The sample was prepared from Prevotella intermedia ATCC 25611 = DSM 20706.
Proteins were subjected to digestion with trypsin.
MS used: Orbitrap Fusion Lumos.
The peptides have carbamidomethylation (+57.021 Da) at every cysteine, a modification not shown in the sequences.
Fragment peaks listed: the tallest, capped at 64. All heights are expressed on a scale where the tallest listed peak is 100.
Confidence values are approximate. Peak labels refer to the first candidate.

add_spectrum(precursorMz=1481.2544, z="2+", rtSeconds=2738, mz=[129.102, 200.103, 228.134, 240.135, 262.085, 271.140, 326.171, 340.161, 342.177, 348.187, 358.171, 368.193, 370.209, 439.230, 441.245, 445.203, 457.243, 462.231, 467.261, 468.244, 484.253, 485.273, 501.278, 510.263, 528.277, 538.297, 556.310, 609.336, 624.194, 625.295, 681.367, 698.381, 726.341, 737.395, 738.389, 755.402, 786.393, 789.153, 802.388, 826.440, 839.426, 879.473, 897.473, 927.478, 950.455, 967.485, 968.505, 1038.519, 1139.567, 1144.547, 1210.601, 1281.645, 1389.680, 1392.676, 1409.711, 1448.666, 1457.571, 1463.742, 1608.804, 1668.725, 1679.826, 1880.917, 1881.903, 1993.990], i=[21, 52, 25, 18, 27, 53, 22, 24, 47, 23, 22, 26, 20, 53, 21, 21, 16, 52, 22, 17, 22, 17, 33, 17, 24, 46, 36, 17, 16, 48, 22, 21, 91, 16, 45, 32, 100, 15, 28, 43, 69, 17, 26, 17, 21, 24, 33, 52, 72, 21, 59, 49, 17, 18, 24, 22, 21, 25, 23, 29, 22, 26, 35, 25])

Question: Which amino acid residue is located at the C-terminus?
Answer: Lysine, written K.

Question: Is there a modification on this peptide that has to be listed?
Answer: None.

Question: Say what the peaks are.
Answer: 726.341 -> y6, 1139.567 -> y10, 839.426 -> y7, 1210.601 -> y11, 271.140 -> b3, 439.230 -> b5-H2O, 1038.519 -> y9, 200.103 -> b2, 462.231 -> y4, 1281.645 -> y12, 625.295 -> y5, 342.177 -> internal-QAAA, 538.297 -> b6-H2O, 826.440 -> b9, 556.310 -> b6, 968.505 -> b11, 755.402 -> b8, 897.473 -> b10, 1880.917 -> y18, 1993.990 -> y19, 228.134 -> internal-VQ, 1463.742 -> b16-H2O, 967.485 -> y8, 340.161 -> b4-H2O, 1409.711 -> y13, 348.187 -> y3, 1608.804 -> y15, 358.171 -> b4, 1679.826 -> y16, 445.203 -> y4-NH3, 129.102 -> y1-H2O, 950.455 -> y8-NH3, 370.209 -> internal-VQAA, 1392.676 -> y13-NH3, 879.473 -> b10-H2O, 457.243 -> b5, 737.395 -> b8-H2O

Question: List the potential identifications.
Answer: {"AQASVVQAAAALNSAQAQAATAQLTYNNSK": 0.99}